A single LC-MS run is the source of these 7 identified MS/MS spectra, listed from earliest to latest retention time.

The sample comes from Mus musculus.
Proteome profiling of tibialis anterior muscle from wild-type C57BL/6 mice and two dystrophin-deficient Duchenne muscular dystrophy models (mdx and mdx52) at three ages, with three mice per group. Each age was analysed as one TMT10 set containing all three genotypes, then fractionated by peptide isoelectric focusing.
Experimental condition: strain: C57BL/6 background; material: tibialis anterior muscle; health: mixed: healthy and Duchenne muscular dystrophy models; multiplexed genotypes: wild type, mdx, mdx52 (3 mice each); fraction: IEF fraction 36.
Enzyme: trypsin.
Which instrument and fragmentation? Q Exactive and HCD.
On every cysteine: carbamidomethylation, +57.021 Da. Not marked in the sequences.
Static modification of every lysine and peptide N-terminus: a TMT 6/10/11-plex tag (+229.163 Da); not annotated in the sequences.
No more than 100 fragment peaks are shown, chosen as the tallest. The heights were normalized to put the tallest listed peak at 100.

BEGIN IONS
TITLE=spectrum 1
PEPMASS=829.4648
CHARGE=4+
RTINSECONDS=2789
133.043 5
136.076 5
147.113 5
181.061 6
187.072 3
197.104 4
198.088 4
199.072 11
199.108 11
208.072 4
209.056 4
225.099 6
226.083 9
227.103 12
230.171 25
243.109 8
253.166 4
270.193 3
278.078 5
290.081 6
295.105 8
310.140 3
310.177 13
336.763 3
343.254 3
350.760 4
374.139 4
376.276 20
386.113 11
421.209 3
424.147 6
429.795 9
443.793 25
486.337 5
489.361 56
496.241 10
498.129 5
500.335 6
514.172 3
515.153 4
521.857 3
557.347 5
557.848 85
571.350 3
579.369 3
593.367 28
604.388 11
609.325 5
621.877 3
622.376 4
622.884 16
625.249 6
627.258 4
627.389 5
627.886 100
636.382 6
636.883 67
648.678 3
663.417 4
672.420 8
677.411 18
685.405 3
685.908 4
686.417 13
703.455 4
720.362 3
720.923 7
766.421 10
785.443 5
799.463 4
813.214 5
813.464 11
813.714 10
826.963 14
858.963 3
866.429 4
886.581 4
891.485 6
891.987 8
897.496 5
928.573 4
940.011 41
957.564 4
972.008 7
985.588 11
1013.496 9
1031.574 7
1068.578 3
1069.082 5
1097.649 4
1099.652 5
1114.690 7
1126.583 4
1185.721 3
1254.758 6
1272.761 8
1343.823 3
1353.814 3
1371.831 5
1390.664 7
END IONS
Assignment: LKGEIDASVPEM[Oxidation]EADLRGPQVDIK with an M+1 precursor
Certainty: 99%
Competing matches: none in contention
Modified residues: oxidation on M12
Formula: C136[13C]12H248N33[15N]3O46S
Intensity explained: 66%
Protein's organism: Mus musculus
Precursor neutral mass: 3313.830 Da (M+1 peak)
Residues the ladder does not order: G3-E4, P10-E11, P19-Q20
Fragment ions: 187.072 int. GE | 199.108 int. PE-28 | 227.103 int. PE | 230.171 whole tag | 270.193 int. LR | 343.254 b1 | 350.760 b2(2+) | 374.139 int. PEM[Oxidation] | 376.276 y1 | 443.793 b4(2+) | 489.361 y2 | 500.335 b5(2+) | 557.848 b6(2+) | 571.350 y8(2+) | 593.367 b7(2+) | 604.388 y3 | 627.886 y9(2+) | 636.883 b8(2+) | 677.411 b9-18(2+) | 685.405 y10(2+) | 685.908 y10(2+) isotope | 686.417 b9(2+) | 703.455 y4 | 720.923 y11(2+) | 785.443 y12(2+) | 799.463 b11(2+) | 813.214 parent-64(4+) | 813.464 parent-64(4+) isotope | 813.714 parent-64(4+) 2nd isotope | 826.963 y13-64(2+) | 858.963 y13(2+) | 886.581 b4 | 928.573 y6 | 940.011 y15-64(2+) | 972.008 y15(2+) | 985.588 y7 | 1114.690 b6 | 1185.721 b7 | 1272.761 b8 | 1343.823 a9 | 1353.814 b9-18 | 1371.831 b9

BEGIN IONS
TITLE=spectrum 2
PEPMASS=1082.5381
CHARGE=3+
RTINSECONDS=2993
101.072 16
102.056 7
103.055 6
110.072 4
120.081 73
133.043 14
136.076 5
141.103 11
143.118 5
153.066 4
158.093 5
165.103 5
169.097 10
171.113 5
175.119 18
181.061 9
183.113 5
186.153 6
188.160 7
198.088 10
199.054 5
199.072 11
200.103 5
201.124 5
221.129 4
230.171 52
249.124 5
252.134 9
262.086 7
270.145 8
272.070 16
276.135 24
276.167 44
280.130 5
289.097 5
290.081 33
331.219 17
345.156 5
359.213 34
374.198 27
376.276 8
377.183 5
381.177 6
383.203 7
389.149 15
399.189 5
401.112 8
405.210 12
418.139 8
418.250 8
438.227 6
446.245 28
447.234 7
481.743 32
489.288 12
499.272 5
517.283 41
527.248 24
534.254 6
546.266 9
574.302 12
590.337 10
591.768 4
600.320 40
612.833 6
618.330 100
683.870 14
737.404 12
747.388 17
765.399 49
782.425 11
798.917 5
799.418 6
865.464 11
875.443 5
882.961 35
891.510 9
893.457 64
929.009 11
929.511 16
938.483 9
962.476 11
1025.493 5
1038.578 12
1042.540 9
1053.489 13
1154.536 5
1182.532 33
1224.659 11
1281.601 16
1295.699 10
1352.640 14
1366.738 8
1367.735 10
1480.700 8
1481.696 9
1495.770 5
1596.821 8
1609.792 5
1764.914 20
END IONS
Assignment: ESATFQCEVAQPATEAAWFKEETR with an M+1 precursor
Certainty: 95%
Competing matches: none in contention
Modified residues: only the fixed ones
Formula: C137[13C]8H220N34[15N]2O46S
Intensity explained: 79%
Protein's organism: Mus musculus
Precursor neutral mass: 3244.592 Da (M+1 peak)
Residues the ladder does not order: P12-A13
Fragment ions: 101.072 imm Q | 102.056 imm E | 120.081 imm F | 133.043 imm C(cam) | 141.103 int. PA-28 | 143.118 int. VA-28 | 158.093 y1-17 | 169.097 int. PA | 171.113 int. VA | 175.119 y1 | 200.103 int. AQ | 221.129 int. TF-28 | 230.171 whole tag | 249.124 int. TF | 252.134 int. PAT-18 | 262.086 int. CE-28 | 270.145 int. PAT | 272.070 int. CE-18 | 276.135 int. FQ | 276.167 y2 | 289.097 int. QC | 290.081 int. CE | 331.219 a1 | 359.213 b1 | 377.183 int. TFQ | 389.149 int. CEV | 399.189 int. PATE | 405.210 y3 | 418.139 int. QCE | 418.250 a2 | 446.245 b2 | 489.288 a3 | 499.272 b3-18 | 517.283 b3 | 534.254 y4 | 590.337 a4 | 600.320 b4-18 | 612.833 y7(2+) | 618.330 b4 | 683.870 y9(2+) | 737.404 a5 | 747.388 b5-18 | 765.399 b5 | 798.917 y11(2+) | 799.418 y11(2+) isotope | 865.464 a6 | 875.443 b6-18 | 882.961 y13(2+) | 891.510 y5 | 893.457 b6 | 938.483 y14-17(2+) | 1025.493 a7 | 1038.578 y6 | 1053.489 b7 | 1154.536 a8 | 1182.532 b8 | 1224.659 y7 | 1281.601 b9 | 1295.699 y8 | 1352.640 b10 | 1366.738 y9 | 1367.735 y9 isotope | 1480.700 b11 | 1481.696 b11 isotope | 1495.770 y10 | 1596.821 y11 | 1764.914 y13

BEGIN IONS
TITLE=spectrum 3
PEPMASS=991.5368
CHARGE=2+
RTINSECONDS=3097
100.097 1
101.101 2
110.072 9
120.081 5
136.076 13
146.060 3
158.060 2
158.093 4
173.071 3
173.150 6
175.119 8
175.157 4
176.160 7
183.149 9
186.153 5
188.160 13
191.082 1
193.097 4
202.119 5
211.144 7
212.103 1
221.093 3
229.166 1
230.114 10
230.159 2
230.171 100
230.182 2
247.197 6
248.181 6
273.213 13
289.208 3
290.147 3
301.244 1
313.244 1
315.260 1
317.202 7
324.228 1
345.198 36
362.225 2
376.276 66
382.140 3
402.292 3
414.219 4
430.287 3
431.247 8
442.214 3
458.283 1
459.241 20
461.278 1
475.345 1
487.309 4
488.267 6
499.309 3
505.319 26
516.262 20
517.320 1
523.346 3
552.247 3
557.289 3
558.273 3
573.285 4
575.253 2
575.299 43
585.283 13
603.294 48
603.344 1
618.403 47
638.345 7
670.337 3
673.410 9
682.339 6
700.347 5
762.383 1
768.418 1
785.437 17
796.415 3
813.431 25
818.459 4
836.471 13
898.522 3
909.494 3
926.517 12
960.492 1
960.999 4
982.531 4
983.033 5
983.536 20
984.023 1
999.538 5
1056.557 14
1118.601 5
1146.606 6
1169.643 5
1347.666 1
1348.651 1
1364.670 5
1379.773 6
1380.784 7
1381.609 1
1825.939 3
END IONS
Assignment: DNGSPILGYW[Dioxidation]LEK
Certainty: 90%
Competing matches: none in contention
Modified residues: dioxidation on W10
Formula: C85[13C]8H142N18[15N]2O27
Intensity explained: 77%
Protein's organism: Mus musculus
Precursor neutral mass: 1981.059 Da
Residues the ladder does not order: none
Fragment ions: 136.076 imm Y | 183.149 int. PI-28 | 193.097 int. GY-28 | 211.144 int. PI | 221.093 int. GY | 230.171 whole tag | 317.202 a1 | 324.228 int. PIL | 345.198 b1 | 376.276 y1 | 382.140 int. YW[Dioxidation] | 431.247 a2 | 442.214 b2-17 | 459.241 b2 | 487.309 y2-18 | 488.267 a3 | 505.319 y2 | 516.262 b3 | 552.247 int. LGYW[Dioxidation] | 575.299 a4 | 585.283 b4-18 | 603.294 b4 | 618.403 y3 | 682.339 b5-18 | 700.347 b5 | 762.383 int. PILGYW[Dioxidation] | 785.437 a6 | 813.431 b6 | 818.459 y4-18 | 836.471 y4 | 898.522 a7 | 909.494 b7-17 | 926.517 b7 | 982.531 parent-18(2+) | 983.033 parent-18(2+) isotope | 983.536 b8 | 999.538 y5 | 1056.557 y6 | 1118.601 a9 | 1146.606 b9 | 1169.643 y7 | 1364.670 b10 | 1379.773 y9 | 1380.784 y9 isotope

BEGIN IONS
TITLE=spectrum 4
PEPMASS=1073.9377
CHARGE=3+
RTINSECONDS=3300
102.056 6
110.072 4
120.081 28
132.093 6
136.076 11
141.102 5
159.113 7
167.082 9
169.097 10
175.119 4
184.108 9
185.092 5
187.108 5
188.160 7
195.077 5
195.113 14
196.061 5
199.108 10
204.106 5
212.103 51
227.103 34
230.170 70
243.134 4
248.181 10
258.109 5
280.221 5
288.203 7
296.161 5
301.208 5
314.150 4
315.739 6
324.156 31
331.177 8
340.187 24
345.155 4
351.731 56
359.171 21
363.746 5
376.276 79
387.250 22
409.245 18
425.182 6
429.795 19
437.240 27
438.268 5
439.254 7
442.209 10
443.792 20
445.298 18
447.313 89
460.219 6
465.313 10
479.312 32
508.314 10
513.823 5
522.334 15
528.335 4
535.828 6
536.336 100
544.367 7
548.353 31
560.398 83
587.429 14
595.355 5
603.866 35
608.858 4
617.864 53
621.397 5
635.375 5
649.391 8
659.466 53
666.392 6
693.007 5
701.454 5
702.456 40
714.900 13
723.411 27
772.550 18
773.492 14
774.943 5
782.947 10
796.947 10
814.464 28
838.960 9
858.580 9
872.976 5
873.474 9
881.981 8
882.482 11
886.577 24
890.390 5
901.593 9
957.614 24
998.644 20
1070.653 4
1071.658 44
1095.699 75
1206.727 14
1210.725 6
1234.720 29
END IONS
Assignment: KDALANYPNFTSVEDPPEIVLAK with an M+1 precursor
Certainty: 99%
Competing matches: none in contention
Modified residues: only the fixed ones
Formula: C139[13C]12H239N30[15N]3O43
Intensity explained: 79%
Protein's organism: Mus musculus
Precursor neutral mass: 3218.791 Da (M+1 peak)
Residues the ladder does not order: T11-E14
Fragment ions: 102.056 imm E | 120.081 imm F | 136.076 imm Y | 159.113 int. SV-28 | 169.097 int. SV-18 | 184.108 int. PN-28 | 187.108 int. SV | 195.113 int. PP | 199.108 int. PE-28 | 212.103 int. PN | 227.103 int. PE | 230.170 whole tag | 243.134 int. EI | 324.156 int. PPE | 340.187 int. PEI | 351.731 b2(2+) | 359.171 int. PNF | 376.276 y1 | 387.250 b3(2+) | 437.240 int. PPEI | 439.254 int. PEIV | 443.792 b4(2+) | 447.313 y2 | 460.219 int. PNFT | 479.312 b5(2+) | 536.336 b6(2+) | 548.353 y8(2+) | 560.398 y3 | 587.429 b1 | 608.858 b7-18(2+) | 617.864 b7(2+) | 649.391 int. PPEIVL | 659.466 y4 | 666.392 b8(2+) | 702.456 b2 | 714.900 b9-17(2+) | 723.411 b9(2+) | 772.550 y5 | 773.492 b3 | 796.947 b10(2+) | 838.960 b11-17(2+) | 858.580 a4 | 881.981 b12-18(2+) | 882.482 b12-18(2+) isotope | 886.577 b4 | 901.593 y6 | 957.614 b5 | 998.644 y7 | 1071.658 b6 | 1095.699 y8 | 1206.727 a7 | 1210.725 y9 | 1234.720 b7

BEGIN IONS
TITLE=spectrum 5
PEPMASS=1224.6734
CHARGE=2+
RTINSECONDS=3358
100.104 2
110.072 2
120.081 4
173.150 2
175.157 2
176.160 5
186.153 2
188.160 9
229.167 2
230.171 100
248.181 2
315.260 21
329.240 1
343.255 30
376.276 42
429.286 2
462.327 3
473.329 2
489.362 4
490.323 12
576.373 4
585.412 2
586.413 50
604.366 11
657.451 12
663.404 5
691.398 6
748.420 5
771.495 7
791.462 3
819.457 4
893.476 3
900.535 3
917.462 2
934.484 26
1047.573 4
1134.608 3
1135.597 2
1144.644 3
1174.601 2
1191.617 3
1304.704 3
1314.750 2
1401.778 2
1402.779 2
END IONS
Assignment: IFNSGADLSGITE[Methyl]ENAPLK
Certainty: 85%
Competing matches: another sequence or form [15%]
Modified residues: methylation on E13
Formula: C103[13C]8H180N24[15N]2O35
Intensity explained: 90%
Protein's organism: Mus musculus
Precursor neutral mass: 2447.332 Da
Residues the ladder does not order: T12-E13
Fragment ions: 120.081 imm F | 230.171 whole tag | 315.260 a1 | 343.255 b1 | 376.276 y1 | 462.327 a2 | 489.362 y2 | 490.323 b2 | 576.373 a3 | 586.413 y3 | 604.366 b3 | 657.451 y4 | 663.404 a4 | 691.398 b4 | 748.420 b5 | 771.495 y5 | 791.462 a6 | 819.457 b6 | 900.535 y6 | 917.462 b7-17 | 934.484 b7 | 1047.573 b8 | 1134.608 b9 | 1144.644 y8 | 1174.601 b10-17 | 1191.617 b10 | 1304.704 b11 | 1314.750 y10 | 1401.778 y11 | 1402.779 y11 isotope

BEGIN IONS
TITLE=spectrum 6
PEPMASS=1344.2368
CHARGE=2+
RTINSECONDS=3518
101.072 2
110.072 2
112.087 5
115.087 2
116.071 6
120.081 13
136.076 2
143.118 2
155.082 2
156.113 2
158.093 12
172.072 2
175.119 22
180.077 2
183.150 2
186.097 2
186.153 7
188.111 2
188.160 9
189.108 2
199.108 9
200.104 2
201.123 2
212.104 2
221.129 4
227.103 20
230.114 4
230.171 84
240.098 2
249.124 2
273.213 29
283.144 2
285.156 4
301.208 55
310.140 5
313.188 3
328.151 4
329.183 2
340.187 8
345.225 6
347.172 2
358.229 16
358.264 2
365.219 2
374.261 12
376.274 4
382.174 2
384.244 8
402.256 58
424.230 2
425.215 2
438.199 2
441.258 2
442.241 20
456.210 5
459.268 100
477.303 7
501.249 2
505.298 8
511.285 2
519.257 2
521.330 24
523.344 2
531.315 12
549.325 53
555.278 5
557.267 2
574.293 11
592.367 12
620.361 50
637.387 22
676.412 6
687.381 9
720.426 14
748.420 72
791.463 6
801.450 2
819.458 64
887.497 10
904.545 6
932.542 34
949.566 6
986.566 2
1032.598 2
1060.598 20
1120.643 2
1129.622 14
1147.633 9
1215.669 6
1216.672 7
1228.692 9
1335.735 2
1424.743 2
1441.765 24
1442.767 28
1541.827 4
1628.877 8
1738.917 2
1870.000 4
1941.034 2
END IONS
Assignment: ATFAQALQSVPETQVSILDNGLR
Certainty: 99%
Competing matches: none in contention
Modified residues: only the fixed ones
Formula: C115[13C]4H196N31[15N]O38
Intensity explained: 86%
Protein's organism: Mus musculus
Precursor neutral mass: 2686.459 Da
Residues the ladder does not order: P11-E12, T13-Q14, S16-I17, G21-L22
Fragment ions: 101.072 imm Q | 112.087 imm R-17 | 120.081 imm F | 158.093 y1-17 | 172.072 int. NG | 175.119 y1 | 199.108 int. PE-28 | 200.104 int. AQ | 201.123 int. SI | 212.104 int. TQ-18 | 221.129 int. TF-28 | 227.103 int. PE | 230.114 int. TQ | 230.171 whole tag | 249.124 int. TF | 273.213 a1 | 285.156 int. NGL | 301.208 b1 | 310.140 int. PET-18 | 313.188 int. QAL | 328.151 int. PET | 329.183 int. LQS | 345.225 y3 | 347.172 int. FAQ | 374.261 a2 | 384.244 b2-18 | 402.256 b2 | 441.258 y4-18 | 442.241 y4-17 | 456.210 int. PETQ | 459.268 y4 | 521.330 a3 | 531.315 b3-18 | 549.325 b3 | 555.278 int. PETQV | 557.267 y5-17 | 574.293 y5 | 592.367 a4 | 620.361 b4 | 687.381 y6 | 720.426 a5 | 748.420 b5 | 791.463 a6 | 801.450 b6-18 | 819.458 b6 | 887.497 y8 | 904.545 a7 | 932.542 b7 | 986.566 y9 | 1060.598 b8 | 1129.622 b9-18 | 1147.633 b9 | 1215.669 y11 | 1216.672 y11 isotope | 1228.692 b10-18 | 1424.743 y13-17 | 1441.765 y13 | 1442.767 y13 isotope | 1870.000 b16-18

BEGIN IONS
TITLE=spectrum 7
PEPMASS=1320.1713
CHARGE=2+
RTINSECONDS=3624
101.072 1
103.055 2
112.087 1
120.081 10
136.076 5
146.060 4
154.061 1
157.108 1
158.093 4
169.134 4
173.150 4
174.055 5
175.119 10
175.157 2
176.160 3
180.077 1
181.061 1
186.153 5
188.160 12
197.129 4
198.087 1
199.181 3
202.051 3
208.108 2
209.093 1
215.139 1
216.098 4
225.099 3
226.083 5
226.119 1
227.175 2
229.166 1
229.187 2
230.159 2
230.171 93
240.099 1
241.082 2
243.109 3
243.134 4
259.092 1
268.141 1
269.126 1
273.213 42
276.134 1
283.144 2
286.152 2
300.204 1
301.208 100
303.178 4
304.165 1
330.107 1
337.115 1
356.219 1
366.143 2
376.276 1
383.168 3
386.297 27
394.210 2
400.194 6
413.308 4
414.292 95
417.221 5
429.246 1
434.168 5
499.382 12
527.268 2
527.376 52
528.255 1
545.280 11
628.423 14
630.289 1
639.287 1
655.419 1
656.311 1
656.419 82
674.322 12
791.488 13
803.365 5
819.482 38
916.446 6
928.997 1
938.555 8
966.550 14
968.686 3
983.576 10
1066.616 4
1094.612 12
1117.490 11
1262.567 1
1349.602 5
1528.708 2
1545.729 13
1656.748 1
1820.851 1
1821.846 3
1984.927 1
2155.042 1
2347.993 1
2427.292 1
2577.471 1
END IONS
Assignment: ALLEYFQPVSQW[Dioxidation]LEEQNQR
Certainty: 90%
Competing matches: none in contention
Modified residues: dioxidation on W12
Formula: C116[13C]4H180N29[15N]O37
Intensity explained: 88%
Precursor neutral mass: 2638.328 Da
Residues the ladder does not order: P8-V9, Q11-W12
Fragment ions: 101.072 imm Q | 112.087 imm R-17 | 120.081 imm F | 136.076 imm Y | 157.108 y1-18 | 158.093 y1-17 | 169.134 int. PV-28 | 175.119 y1 | 197.129 int. PV | 198.087 int. SQ-18 | 199.181 int. LL-28 | 215.139 int. LE-28 | 216.098 int. SQ | 226.119 int. QP | 227.175 int. LL | 230.171 whole tag | 241.082 int. EE-18 | 243.109 int. QN | 243.134 int. LE | 259.092 int. EE | 273.213 a1 | 276.134 int. FQ | 286.152 y2-17 | 301.208 b1 | 303.178 y2 | 356.219 int. LLE | 386.297 a2 | 400.194 y3-17 | 414.292 b2 | 417.221 y3 | 434.168 int. SQW[Dioxidation] | 499.382 a3 | 527.268 y4-18 | 527.376 b3 | 528.255 y4-17 | 545.280 y4 | 628.423 a4 | 630.289 int. PVSQW[Dioxidation] | 656.311 y5-18 | 656.419 b4 | 674.322 y5 | 791.488 a5 | 803.365 y6 | 819.482 b5 | 916.446 y7 | 938.555 a6 | 966.550 b6 | 1066.616 a7 | 1094.612 b7 | 1117.490 y8-17 | 1262.567 y9 | 1349.602 y10 | 1528.708 y12-17 | 1545.729 y12 | 1820.851 y14